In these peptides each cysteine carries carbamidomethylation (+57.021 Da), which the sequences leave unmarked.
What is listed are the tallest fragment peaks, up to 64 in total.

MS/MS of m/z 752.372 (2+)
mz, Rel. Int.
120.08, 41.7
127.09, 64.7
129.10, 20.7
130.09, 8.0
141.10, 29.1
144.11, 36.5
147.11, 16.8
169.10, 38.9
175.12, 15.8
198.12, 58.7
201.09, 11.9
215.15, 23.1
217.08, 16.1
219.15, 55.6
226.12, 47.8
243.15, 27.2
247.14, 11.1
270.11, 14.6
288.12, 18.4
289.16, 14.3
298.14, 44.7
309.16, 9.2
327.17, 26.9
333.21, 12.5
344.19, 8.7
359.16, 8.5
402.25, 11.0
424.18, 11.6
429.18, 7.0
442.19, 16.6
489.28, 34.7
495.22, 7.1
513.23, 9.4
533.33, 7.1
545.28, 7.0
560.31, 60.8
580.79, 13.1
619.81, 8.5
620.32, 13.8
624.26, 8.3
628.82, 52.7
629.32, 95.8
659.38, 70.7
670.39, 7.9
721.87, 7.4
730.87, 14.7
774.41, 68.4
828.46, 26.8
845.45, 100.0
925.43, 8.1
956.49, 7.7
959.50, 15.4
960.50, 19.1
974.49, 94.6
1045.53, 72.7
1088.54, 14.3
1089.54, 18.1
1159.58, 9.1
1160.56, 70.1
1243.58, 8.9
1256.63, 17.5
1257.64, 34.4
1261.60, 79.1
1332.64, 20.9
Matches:
- [Carbamyl]-KATDAEADVASLNR (confident, 99%)
PTMs: carbamylation on the N-terminus | Formula: C60H102N20O25 | Matched intensity: 54%
Assigned peaks: {"144.11": "a(1)", "175.12": "y(1)", "201.09": "int AE", "215.15": "a(2)", "217.08": "int TD", "226.12": "b(2)-NH3", "243.15": "b(2)", "270.11": "int ATD-H2O", "288.12": "int ATD", "289.16": "y(2)", "327.17": "b(3)-NH3", "344.19": "b(3)", "359.16": "int ATDA", "402.25": "y(3)", "442.19": "b(4)-NH3", "489.28": "y(4)", "513.23": "b(5)-NH3", "560.31": "y(5)", "659.38": "y(6)", "774.41": "y(7)", "845.45": "y(8)", "956.49": "y(9)-H2O", "974.49": "y(9)", "1045.53": "y(10)", "1160.56": "y(11)", "1261.60": "y(12)", "1332.64": "y(13)"}

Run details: Sample from Homo sapiens. Sample details: material: saphenous vein tissue; clinical group: normal saphenous vein; extract: 4 M guanidine hydrochloride extract. Proteins were proteolysed with trypsin. Note that fragmentation was by HCD.